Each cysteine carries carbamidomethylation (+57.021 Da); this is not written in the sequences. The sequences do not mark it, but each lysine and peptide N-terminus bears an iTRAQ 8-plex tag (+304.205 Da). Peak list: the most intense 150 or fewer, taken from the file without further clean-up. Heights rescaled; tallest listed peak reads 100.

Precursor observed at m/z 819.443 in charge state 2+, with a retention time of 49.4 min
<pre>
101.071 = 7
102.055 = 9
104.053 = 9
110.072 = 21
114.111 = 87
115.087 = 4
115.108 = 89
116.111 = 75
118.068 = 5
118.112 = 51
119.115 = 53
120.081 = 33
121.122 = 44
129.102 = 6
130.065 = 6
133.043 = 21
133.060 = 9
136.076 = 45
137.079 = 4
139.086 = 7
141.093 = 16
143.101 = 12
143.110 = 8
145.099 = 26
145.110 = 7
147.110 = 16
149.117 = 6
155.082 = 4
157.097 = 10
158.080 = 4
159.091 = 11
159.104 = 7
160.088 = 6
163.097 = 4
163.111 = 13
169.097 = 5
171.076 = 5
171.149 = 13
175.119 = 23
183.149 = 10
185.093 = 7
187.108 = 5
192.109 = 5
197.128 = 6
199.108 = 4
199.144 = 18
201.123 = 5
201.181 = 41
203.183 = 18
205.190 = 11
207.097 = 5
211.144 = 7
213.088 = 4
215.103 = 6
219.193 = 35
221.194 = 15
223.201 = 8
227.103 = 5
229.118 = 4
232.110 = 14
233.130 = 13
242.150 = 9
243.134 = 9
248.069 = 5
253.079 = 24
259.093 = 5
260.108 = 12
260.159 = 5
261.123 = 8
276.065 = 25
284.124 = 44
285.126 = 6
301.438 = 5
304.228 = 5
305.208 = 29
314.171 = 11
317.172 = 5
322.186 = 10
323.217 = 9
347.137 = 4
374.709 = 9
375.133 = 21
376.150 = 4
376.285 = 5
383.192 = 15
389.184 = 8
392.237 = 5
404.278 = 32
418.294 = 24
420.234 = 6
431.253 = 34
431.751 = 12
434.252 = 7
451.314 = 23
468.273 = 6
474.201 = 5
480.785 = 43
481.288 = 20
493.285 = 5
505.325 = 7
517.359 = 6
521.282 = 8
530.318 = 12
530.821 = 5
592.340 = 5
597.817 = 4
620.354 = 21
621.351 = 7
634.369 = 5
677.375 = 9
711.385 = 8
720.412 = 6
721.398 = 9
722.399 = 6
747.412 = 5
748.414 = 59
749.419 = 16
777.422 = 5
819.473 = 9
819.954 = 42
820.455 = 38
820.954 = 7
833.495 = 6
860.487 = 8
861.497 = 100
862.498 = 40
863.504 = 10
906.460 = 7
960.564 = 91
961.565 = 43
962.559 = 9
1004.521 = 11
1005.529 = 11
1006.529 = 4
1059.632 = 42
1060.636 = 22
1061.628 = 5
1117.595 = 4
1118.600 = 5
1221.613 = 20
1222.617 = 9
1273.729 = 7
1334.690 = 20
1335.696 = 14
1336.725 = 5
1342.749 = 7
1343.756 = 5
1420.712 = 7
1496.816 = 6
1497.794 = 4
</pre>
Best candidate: VTDGALVVVDCVS 99%
PTMs: only the fixed ones
Molecular formula: C63[13C]7H120N17[15N]O24S
Theoretical neutral mass: 1636.8649 Da
Matched intensity: 42%
Backbone bonds with an ion: 9 of 12
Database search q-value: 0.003
Order taken from the database: V9-D10, C11-S13
Interpreted peaks: {"861.497": "b6", "960.564": "b7", "115.108": "reporter ion", "114.111": "reporter ion", "116.111": "reporter ion", "748.414": "b5", "119.115": "reporter ion", "118.112": "reporter ion", "121.122": "reporter ion", "961.565": "b7 13C", "1059.632": "b8", "862.498": "b6 13C", "404.278": "b1", "1060.636": "b8 13C", "133.043": "imm(C(cam))", "375.133": "int VDC", "620.354": "b3", "749.419": "b5 13C", "314.171": "int VVD", "863.504": "b6 13C2", "677.375": "b4", "242.150": "int GAL", "505.325": "b2", "1273.729": "b10", "833.495": "a6", "474.201": "int VVDC", "376.285": "a1", "187.108": "y2-H2O", "347.137": "y3-H2O"}

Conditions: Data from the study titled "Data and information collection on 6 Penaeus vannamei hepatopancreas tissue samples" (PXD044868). Sample species: Penaeus vannamei. Sample details: material: hepatopancreas; treatment: white spot syndrome virus infection; time: 12 h post infection. The proteins had been digested by trypsin. Source instrument: Q Exactive HF.